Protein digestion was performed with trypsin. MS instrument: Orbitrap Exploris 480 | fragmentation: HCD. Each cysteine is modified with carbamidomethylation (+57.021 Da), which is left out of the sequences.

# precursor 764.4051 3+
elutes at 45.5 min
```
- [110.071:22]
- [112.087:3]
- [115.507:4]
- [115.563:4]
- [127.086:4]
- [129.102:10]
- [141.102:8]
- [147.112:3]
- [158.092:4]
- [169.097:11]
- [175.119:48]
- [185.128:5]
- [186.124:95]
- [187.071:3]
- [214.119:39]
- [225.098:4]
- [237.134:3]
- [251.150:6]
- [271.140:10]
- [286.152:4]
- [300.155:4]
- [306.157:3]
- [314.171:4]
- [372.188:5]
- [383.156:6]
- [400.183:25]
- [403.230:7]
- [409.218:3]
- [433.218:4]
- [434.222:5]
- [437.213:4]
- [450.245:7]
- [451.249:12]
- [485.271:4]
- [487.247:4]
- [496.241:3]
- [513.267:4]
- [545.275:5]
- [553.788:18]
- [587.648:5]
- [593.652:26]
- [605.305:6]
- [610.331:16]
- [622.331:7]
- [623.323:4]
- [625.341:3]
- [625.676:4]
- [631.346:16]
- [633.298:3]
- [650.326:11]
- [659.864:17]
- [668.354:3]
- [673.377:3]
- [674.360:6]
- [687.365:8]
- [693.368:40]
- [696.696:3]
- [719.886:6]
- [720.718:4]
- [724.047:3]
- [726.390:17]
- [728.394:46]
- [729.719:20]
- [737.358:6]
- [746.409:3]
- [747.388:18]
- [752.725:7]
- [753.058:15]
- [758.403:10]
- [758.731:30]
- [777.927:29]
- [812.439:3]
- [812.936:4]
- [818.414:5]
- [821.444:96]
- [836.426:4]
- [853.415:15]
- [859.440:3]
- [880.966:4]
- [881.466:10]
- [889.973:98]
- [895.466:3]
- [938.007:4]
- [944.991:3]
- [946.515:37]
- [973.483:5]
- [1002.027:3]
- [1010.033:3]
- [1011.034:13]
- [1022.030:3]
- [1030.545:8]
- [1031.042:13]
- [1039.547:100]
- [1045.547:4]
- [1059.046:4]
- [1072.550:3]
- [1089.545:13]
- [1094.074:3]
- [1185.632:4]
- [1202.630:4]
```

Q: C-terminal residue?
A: Arginine (R).

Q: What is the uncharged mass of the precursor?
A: The m/z less the proton mass (1.00728), all multiplied by 3, is 2290.193 Da.

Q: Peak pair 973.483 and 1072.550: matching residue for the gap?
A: The match is valine (V): gap 99.067, residue mass 99.068.

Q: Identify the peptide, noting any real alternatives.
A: NVGELHSVHVIPRPHSEVER
Match probability: 99%

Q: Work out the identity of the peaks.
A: H immonium (110.071), R-NH3 immonium (112.087), y1-NH3 (158.092), y1 (175.119), a2 (186.124), int. GE (187.071), b2 (214.119), int. HS (225.098), int. VH (237.134), int. LH (251.150), b3 (271.140), y2-H2O (286.152), int. GEL (300.155), a4 (372.188), b4-NH3 (383.156), b4 (400.183), y3 (403.230), int. GELH (437.213), a5 (485.271), b9(2+) (487.247), b5-NH3 (496.241), b5 (513.267), y9-NH3(2+) (545.275), y9(2+) (553.788), y10(2+) (610.331), a6 (622.331), b6-NH3 (633.298), b6 (650.326), y11(2+) (659.864), y17(3+) (674.360), y18(3+) (693.368), y19(3+) (726.390), y12(2+) (728.394), b7 (737.358), prec-H2O(3+) (758.403), prec-NH3(3+) (758.731), y13(2+) (777.927), y14-H2O(2+) (812.439), y14-NH3(2+) (812.936), b8-H2O (818.414), y14(2+) (821.444), b8 (836.426), y7 (853.415), y15-H2O(2+) (880.966), y15-NH3(2+) (881.466), y15(2+) (889.973), y16-NH3(2+) (938.007), b17(2+) (944.991), y16(2+) (946.515), b9 (973.483), y17-H2O(2+) (1002.027), y17(2+) (1011.034), y18-H2O(2+) (1030.545), y18-NH3(2+) (1031.042), y18(2+) (1039.547), b19(2+) (1059.046), b10 (1072.550), y9-NH3 (1089.545), b11 (1185.632), y10-NH3 (1202.630)